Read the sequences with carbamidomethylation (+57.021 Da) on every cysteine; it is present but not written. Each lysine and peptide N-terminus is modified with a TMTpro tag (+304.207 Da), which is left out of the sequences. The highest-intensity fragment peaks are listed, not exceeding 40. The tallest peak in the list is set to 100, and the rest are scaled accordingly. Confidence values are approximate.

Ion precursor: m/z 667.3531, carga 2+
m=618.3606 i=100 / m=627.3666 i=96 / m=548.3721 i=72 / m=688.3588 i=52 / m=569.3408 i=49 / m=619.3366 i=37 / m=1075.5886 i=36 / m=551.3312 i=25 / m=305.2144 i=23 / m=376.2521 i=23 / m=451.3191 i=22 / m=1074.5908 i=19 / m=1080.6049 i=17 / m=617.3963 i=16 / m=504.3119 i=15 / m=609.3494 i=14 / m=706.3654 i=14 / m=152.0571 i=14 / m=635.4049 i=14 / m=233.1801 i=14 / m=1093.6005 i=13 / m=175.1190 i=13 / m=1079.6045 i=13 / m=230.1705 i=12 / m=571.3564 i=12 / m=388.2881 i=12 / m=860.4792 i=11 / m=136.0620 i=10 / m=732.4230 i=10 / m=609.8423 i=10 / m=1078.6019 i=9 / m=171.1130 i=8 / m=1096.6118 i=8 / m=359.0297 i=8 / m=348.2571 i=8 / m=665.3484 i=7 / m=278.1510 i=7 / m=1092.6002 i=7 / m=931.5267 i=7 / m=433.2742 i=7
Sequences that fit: {"AGADS(ph)PK": "firm, 99%"}
Modifications: phosphorylation on S5
Chemical formula: C42[13C]14H95N10[15N]4O20P
Theoretical neutral mass: 1332.6936 Da
Error: -1.4 ppm
Share of listed intensity explained: 46%
Backbone bonds with an ion: 6 of 6
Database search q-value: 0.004
Species: Homo sapiens
Specificity: one end was not made by the enzyme
Ions assigned: 451.32 -> y(1) | 548.37 -> y(2) | 376.25 -> b(1) | 433.27 -> b(2) | 504.31 -> b(3) | 619.34 -> b(4) | 617.40 -> y(3)-H3PO4 | 732.42 -> y(4)-H3PO4 | 860.48 -> y(6)-H3PO4 | 688.36 -> b(5)-H3PO4 | 348.26 -> a(1) | 618.36 -> parent-H3PO4²⁺ | 305.21 -> cleaved tag

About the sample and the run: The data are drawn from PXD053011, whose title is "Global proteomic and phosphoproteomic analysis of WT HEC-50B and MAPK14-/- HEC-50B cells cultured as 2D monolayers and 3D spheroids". Origin (species): Homo sapiens. Recorded for this sample: strain: HEC-50B; material: cells; time: 12 days culture; extract: phosphopeptides (Fe-NTA enrichment); mixed conditions: wild type and MAPK14 knockout, 2D monolayer and 3D spheroid; fraction: 1. The protein sample was treated with trypsin for digestion. Which instrument and fragmentation? Orbitrap Exploris 480 and HCD.